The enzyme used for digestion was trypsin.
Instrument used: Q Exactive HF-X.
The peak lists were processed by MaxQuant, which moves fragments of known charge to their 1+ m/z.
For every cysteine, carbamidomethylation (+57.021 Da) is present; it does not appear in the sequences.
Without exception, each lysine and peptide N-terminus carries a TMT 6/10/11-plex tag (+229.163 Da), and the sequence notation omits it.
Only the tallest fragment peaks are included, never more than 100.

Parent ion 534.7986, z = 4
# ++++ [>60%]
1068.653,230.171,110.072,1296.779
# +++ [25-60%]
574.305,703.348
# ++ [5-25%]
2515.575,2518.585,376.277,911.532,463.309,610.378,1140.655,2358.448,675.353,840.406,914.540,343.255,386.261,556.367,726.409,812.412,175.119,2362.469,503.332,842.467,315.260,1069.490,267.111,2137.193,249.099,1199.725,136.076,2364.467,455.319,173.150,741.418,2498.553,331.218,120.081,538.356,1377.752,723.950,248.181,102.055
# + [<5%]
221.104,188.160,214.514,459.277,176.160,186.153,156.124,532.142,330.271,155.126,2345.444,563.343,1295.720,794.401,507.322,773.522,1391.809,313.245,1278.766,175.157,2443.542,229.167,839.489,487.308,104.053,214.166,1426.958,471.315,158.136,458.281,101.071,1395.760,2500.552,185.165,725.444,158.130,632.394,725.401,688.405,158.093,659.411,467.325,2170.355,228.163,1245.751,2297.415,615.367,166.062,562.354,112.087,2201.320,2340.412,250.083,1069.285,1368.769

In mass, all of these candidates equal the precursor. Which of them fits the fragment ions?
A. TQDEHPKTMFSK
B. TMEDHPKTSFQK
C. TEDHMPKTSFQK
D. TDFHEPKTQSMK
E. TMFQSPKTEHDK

A, namely TQDEHPKTMFSK.

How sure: confident
Fragment annotation:
ion	m/z
y1	376.277
y2	463.309
y3	610.378
y4	741.418
y5	842.467
y6	1199.725
y7	1296.779
b1	331.218
b2	459.277
b3	574.305
b4	703.348
b5	840.406
b8	1395.760
y7-H2O	1278.766
b8-H2O	1377.752
a4	675.353
a5	812.412
internal PKT-H2O	538.356
internal PKT	556.367
immonium Q	101.071
immonium E	102.055
immonium M	104.053
immonium H	110.072
immonium F	120.081
intact tag	230.171